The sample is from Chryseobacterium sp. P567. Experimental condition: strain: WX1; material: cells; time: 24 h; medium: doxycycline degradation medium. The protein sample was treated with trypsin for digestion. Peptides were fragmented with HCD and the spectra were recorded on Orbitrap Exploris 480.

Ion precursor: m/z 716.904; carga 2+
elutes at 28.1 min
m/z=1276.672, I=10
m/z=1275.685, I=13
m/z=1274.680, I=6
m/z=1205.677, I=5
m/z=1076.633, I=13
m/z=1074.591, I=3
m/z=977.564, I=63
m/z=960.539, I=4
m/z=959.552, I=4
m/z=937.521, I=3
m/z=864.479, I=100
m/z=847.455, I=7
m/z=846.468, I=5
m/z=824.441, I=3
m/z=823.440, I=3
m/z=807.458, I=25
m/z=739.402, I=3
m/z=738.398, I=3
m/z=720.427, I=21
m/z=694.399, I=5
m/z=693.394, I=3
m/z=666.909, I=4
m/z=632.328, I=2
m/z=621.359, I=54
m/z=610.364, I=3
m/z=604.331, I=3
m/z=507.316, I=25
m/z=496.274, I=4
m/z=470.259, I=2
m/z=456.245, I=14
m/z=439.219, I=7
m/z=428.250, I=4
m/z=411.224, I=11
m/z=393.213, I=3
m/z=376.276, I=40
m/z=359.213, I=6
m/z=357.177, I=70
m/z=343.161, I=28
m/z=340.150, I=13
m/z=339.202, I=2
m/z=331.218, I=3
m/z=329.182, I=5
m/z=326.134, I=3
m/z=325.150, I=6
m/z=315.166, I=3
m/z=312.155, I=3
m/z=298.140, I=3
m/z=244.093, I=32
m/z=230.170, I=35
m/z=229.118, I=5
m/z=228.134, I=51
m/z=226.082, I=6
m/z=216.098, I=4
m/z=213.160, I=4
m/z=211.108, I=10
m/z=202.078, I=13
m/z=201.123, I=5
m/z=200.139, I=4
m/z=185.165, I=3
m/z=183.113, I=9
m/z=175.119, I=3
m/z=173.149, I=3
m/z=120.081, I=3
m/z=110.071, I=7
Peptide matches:
1) INEVLGSVNMK[TMT6plex] (99%)
Modified residues: a TMT 6/10/11-plex tag on K11 | Chemical formula: C59[13C]4H110N15[15N]O19S | Intensity explained: 83% | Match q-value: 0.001 | Measured neutral mass: 1431.793 Da | Residues whose order the peaks leave open: I1-N2
Peak assignments:
185.17	internal VL-CO
200.14	a2
201.12	internal EV-CO
211.11	b2-NH3
213.16	internal VL
216.10	internal NE-CO
226.08	internal NE-H2O
228.13	b2
229.12	internal EV
230.17	intact tag
244.09	internal NE
325.15	internal NEV-H2O
329.18	a3
340.15	b3-NH3
343.16	internal NEV
357.18	b3
376.28	y1
428.25	a4
439.22	b4-NH3
456.25	b4
507.32	y2
604.33	y3-NH3
621.36	y3
720.43	y4
807.46	y5
846.47	y6-H2O
847.46	y6-NH3
864.48	y6
959.55	y7-H2O
960.54	y7-NH3
977.56	y7
1076.63	y8
1205.68	y9